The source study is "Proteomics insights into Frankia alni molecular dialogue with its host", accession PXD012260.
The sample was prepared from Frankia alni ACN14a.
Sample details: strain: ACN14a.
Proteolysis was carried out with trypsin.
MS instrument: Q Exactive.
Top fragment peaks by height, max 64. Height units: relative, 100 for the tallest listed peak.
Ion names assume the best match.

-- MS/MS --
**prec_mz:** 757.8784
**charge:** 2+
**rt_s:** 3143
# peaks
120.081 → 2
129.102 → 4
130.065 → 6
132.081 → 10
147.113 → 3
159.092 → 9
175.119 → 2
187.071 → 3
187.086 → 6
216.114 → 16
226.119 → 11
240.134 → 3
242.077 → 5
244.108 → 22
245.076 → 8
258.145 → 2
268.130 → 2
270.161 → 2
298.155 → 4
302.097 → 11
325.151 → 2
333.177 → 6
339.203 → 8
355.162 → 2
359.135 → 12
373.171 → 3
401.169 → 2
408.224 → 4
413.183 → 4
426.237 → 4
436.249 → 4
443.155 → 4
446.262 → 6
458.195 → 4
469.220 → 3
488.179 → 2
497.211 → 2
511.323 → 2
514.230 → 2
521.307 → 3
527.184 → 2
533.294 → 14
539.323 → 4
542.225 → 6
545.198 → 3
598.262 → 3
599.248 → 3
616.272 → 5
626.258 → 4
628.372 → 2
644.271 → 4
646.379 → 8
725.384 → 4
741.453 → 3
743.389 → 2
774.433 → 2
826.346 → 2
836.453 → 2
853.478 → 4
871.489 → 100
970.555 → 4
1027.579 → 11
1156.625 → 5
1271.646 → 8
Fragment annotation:
- y8, 871.489
- b2, 244.108
- a2, 216.114
- y5, 533.294
- b3, 359.135
- int(DEG), 302.097
- int(PQ), 226.119
- y10, 1027.579
- imm. W, 159.092
- y6, 646.379
- y12, 1271.646
- int(DE), 245.076
- int(PQL), 339.203
- y4, 446.262
- y3, 333.177
- y11, 1156.625
- a6, 616.272
- b6-H2O, 626.258
- y9, 970.555
- y8-H2O, 853.478
- int(PQLS), 426.237
- b6, 644.271
- y8++, 436.249
- y1-H2O, 129.102
- int(PQLSL), 539.323
- b5, 545.198
- y1, 147.113
- int(EG), 187.071
- b4, 488.179
- int(DEGV), 401.169
- b5-H2O, 527.184
- y7, 774.433
- y6-H2O, 628.372
- y2-H2O, 258.145
Matches: {"GWDEGVPQLSLGEK": 0.99}
Chemical formula: C67H103N17O23 | Monoisotopic mass: 1513.7413 Da | Error: +0.6 ppm | Share of listed intensity explained: 76% | Backbone bonds with an ion: 11 of 13 | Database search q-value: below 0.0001 | Precursor neutral mass: 1513.742 Da